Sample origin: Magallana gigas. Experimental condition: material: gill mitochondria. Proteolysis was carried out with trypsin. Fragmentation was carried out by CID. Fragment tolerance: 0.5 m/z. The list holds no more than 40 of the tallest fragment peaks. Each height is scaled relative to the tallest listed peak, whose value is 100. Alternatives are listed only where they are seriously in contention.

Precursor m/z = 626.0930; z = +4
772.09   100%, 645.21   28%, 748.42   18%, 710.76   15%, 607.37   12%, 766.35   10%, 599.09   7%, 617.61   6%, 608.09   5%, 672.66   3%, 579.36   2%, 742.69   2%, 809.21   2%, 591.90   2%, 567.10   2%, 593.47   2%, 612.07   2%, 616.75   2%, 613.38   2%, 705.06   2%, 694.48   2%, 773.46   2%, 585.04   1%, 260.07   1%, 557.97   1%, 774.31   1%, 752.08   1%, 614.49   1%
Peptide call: GMALNLERDNVGVVVFGNDKLIK, probability 99%
Mods: none | Calculated monoisotopic mass: 2500.3472 Da | Precursor error: -1.7 ppm | Share of listed intensity explained: 77% | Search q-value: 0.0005 | Observed mass: 2500.343 Da | Order taken from the database: G1-M2, A3-N5, L6-E7, D9-V11, G12-V13, V14-K23
Peak assignments:
mz,ion
772.09,y(21)+++
645.21,y(12)++
748.42,y(20)+++ or b(21)+++
710.76,y(19)+++ or b(20)+++
607.37,b(11)++ or y(11)-H2O++
672.66,y(18)+++
809.21,y(15)++
591.90,y(16)+++
567.10,y(10)++